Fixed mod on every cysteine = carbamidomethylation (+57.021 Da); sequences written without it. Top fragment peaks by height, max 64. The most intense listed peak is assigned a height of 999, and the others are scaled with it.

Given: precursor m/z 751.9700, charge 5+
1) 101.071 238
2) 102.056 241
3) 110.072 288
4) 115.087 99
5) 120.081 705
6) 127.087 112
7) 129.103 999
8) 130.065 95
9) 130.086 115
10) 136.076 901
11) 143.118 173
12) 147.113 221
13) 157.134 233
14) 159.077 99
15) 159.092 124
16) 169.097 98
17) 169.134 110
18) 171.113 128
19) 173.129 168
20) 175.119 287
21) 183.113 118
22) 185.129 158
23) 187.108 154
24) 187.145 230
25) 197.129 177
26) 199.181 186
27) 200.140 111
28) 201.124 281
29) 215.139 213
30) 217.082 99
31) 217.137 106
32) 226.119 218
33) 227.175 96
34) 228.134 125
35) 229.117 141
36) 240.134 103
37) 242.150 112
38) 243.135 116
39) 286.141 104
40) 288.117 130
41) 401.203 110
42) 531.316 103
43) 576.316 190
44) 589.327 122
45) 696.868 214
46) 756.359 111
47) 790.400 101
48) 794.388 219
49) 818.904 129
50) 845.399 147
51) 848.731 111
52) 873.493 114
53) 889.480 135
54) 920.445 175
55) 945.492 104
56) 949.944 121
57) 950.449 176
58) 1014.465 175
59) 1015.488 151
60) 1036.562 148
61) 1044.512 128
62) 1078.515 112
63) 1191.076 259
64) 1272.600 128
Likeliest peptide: ITADLLSNGIDVYPQKEFDEDSEDRLVNEKFR 0.90
Calculated monoisotopic mass: 3754.8326 Da | Precursor error: -5.1 ppm | Backbone bonds with an ion: 11 of 31 | Neutral mass: 3754.814 Da | Order not shown by the fragments: I1-T2, A3-D4, L5-V12, P14-Q15, F18-D19, E20-D21, S22-D24, R25-F31
Fragment annotation: 101.071 = imm Q, 102.056 = imm E, 120.081 = imm F, 136.076 = imm Y, 175.119 = y1, 187.145 = a2, 197.129 = b2-H2O, 215.139 = b2, 286.141 = int. GID, 288.117 = int. TAD, 401.203 = b4, 531.316 = y8++, 696.868 = y11++, 794.388 = y19+++, 818.904 = y13++, 848.731 = y20+++, 949.944 = y15++, 950.449 = y15++ M+1, 1014.465 = y16++, 1078.515 = y17++, 1191.076 = y19++, 1272.600 = y20++

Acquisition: The sample was taken from Homo sapiens. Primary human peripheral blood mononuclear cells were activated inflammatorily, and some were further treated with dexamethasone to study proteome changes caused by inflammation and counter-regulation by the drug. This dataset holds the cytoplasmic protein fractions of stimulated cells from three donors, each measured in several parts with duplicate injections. Sample conditions: material: peripheral blood mononuclear cells; treatment: inflammatory stimulation; extract: cytoplasmic protein fraction; method: Q Exactive, shotgun LC-MS/MS. For digestion, trypsin was used. Acquired with HCD fragmentation.